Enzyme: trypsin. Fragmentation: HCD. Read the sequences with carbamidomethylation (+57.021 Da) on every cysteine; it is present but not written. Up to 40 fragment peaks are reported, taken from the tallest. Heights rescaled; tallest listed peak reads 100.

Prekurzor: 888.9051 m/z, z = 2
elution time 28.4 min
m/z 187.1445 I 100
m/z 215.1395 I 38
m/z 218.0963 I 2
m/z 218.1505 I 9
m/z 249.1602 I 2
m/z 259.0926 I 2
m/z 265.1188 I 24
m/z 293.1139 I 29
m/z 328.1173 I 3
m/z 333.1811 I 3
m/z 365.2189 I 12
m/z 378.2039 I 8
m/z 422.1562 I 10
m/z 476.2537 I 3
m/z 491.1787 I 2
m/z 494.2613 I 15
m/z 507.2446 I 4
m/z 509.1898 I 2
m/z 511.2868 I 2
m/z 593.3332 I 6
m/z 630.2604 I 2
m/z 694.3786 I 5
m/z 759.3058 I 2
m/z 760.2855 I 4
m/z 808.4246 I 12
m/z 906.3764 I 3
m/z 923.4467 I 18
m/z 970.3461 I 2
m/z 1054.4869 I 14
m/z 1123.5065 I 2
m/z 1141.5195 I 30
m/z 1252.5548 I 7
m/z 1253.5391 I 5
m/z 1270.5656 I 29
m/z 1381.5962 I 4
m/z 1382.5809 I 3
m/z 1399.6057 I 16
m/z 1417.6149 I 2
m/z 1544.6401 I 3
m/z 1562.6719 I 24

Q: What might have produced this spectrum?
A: TIYEESMDNTVEFAK (99%)

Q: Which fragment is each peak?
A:
* 218.1505 = y2
* 365.2189 = y3
* 494.2613 = y4
* 593.3332 = y5
* 694.3786 = y6
* 808.4246 = y7
* 923.4467 = y8
* 1054.4869 = y9
* 1141.5195 = y10
* 1270.5656 = y11
* 1399.6057 = y12
* 1562.6719 = y13
* 215.1395 = b2
* 378.2039 = b3
* 507.2446 = b4
* 476.2537 = y4-H2O
* 1123.5065 = y10-H2O
* 1252.5548 = y11-H2O
* 1253.5391 = y11-NH3
* 1381.5962 = y12-H2O
* 1382.5809 = y12-NH3
* 187.1445 = a2
* 259.0926 = internal EE
* 265.1188 = internal YE-CO
* 293.1139 = internal YE
* 422.1562 = internal YEE
* 509.1898 = internal YEES